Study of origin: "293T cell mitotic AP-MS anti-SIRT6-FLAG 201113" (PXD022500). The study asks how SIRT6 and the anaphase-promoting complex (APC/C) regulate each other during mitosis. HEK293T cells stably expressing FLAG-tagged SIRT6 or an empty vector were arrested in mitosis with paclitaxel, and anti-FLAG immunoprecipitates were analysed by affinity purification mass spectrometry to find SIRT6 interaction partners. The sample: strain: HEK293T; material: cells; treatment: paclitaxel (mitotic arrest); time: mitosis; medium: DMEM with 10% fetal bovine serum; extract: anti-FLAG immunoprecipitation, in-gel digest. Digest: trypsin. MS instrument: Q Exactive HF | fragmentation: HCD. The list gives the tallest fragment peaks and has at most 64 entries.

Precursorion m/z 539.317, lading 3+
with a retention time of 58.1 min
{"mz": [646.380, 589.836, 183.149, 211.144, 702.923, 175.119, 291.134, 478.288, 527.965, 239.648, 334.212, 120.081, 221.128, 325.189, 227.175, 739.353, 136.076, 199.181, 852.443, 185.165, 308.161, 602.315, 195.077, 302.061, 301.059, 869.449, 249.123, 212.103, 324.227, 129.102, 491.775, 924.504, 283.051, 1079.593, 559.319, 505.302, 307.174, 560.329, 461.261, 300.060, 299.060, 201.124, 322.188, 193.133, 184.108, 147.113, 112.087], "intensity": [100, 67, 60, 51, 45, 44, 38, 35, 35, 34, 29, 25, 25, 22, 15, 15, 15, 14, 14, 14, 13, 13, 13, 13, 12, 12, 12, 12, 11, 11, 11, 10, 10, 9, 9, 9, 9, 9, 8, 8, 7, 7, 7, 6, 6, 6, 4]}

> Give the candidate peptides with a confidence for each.
NPLLVPLLYDFRR
Chance of being right: 99%

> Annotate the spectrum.
imm R-NH3 at 112.09, imm F at 120.08, imm Y at 136.08, y1 at 175.12, int. PL-CO at 183.15, a2 at 184.11, b2-NH3 at 195.08, int. LL-CO at 199.18, int. PL at 211.14, b2 at 212.10, int. LL at 227.18, y3^2 at 239.65, b3-H2O at 307.17, b3-NH3 at 308.16, int. PLL at 324.23, b3 at 325.19, y3-NH3 at 461.26, y3 at 478.29, y7^2 at 491.78, y9^2 at 589.84, int. PLLYD at 602.32, y10^2 at 646.38, y11^2 at 702.92, y5-NH3 at 739.35, y6-NH3 at 852.44, y8 at 1079.59